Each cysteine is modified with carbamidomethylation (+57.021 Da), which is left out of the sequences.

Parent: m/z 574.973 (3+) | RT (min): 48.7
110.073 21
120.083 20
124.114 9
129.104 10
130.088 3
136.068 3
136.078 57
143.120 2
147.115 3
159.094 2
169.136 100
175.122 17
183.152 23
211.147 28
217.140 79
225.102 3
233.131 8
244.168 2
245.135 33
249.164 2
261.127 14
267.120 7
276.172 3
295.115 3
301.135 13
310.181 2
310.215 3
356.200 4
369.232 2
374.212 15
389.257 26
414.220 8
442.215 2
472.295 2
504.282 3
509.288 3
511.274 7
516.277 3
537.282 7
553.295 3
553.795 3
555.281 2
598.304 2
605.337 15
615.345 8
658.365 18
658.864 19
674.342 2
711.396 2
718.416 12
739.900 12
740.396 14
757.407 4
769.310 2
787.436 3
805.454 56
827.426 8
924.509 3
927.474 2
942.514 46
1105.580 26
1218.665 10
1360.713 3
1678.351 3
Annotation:
* 175.122 = y1+ +R
* 276.172 = y2+ +T
* 389.257 = y3+ +L
* 504.282 = y4+ +D
* 605.337 = y5+ +T
* 718.416 = y6+ +L
* 805.454 = y7+ +S
* 942.514 = y8+ +H
* 1105.580 = y9+ +Y
* 553.295 = y9++
* 1218.665 = y10+ +L
* 658.365 = y11++ +P
* 739.900 = y12++ +Y
* 537.282 = y13+++ +M
* 245.135 = b2+ +LM
* 787.436 = y7-H2O+
* 924.509 = y8-H2O+
* 217.140 = a2+
* 183.152 = PL-CO internal
* 211.147 = PL internal
* 225.102 = HS internal
* 233.131 = YP-CO internal
* 261.127 = YP internal
* 267.120 = MY-CO internal
* 295.115 = MY internal
* 301.135 = YH internal
* 374.212 = YPL internal
* 414.220 = LYH internal
* 511.274 = PLYH internal
* 598.304 = PLYHS internal
* 711.396 = PLYHSL internal
* 110.073 = immonium H
* 136.078 = immonium Y
* 553.795 = y9++ isotope
* 658.864 = y11++ isotope
* 740.396 = y12++ isotope
Putative IDs: {"LMYPLYHSLTDLTR": "99%"}
Modifications: none; Calculated monoisotopic mass: 1721.8811 Da; Intensity explained: 75%; Species: Homo sapiens

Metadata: Sample from Homo sapiens. Precursor fragmentation: HCD.